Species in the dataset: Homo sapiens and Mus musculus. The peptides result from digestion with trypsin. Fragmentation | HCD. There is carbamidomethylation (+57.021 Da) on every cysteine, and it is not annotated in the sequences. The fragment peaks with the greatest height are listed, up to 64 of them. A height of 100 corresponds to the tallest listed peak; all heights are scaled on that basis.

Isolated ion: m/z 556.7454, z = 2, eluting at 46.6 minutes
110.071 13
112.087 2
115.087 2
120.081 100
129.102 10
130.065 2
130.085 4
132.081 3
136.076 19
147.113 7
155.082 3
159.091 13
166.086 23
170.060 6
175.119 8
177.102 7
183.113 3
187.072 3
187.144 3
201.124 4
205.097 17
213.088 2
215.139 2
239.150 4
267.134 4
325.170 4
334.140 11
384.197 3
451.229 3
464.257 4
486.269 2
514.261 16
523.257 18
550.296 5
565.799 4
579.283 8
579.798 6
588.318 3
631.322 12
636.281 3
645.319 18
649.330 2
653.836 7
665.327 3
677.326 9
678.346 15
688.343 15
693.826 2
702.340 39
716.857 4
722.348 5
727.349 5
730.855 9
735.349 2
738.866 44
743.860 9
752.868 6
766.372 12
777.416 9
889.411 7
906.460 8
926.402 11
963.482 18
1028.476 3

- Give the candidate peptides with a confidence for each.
  WCTDVFER
P(correct): 99%

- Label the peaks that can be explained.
  112.087: Imm-R-NH3; 120.081: Imm-F; 159.091: Imm-W; 175.119: y1; 451.229: y3; 550.296: y4; 665.327: y5; 766.372: y6; 926.402: y7

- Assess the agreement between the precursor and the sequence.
  Error in ppm: +0.5 (calculated m/z 556.7451).

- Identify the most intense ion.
  m/z 120.081 is labelled Imm-F, which refers to the immonium ion of phenylalanine.